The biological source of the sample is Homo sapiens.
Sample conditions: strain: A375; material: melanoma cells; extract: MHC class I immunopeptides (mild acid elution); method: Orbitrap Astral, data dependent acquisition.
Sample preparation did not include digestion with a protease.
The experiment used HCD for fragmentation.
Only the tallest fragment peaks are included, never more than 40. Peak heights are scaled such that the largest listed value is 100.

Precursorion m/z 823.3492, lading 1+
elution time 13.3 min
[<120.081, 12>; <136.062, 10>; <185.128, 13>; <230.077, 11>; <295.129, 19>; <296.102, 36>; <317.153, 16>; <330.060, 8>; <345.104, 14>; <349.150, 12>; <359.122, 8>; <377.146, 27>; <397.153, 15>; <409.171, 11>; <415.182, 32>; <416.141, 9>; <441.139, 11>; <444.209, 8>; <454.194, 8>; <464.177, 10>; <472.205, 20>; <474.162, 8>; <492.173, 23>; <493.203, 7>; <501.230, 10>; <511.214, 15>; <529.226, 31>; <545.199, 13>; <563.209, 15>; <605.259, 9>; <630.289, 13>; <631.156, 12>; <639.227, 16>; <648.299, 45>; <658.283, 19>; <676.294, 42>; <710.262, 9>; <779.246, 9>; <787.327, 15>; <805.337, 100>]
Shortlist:
1. LADDGGFE	0.99
Modified residues: none
Molecular formula: C35H50N8O15
Precursor error: +2.9 ppm
Intensity explained: 65%
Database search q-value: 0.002
Protein: N-sulphoglucosamine sulphohydrolase (SGSH, P51688)
Residues: 29-36
Protein's organism: Homo sapiens
Precursor neutral mass: 822.342 Da
Stretches of unproven order: none
Matched peaks:
120.081,imm F
185.128,b2
230.077,int. DGG
295.129,y2
345.104,int. DDGG
359.122,int. ADDG
377.146,int. DGGF
409.171,y4
415.182,b4
444.209,a5
454.194,b5-H2O
472.205,b5
501.230,a6
511.214,b6-H2O
529.226,b6
639.227,y6
648.299,a7
658.283,b7-H2O
676.294,b7
710.262,y7
805.337,precursor-H2O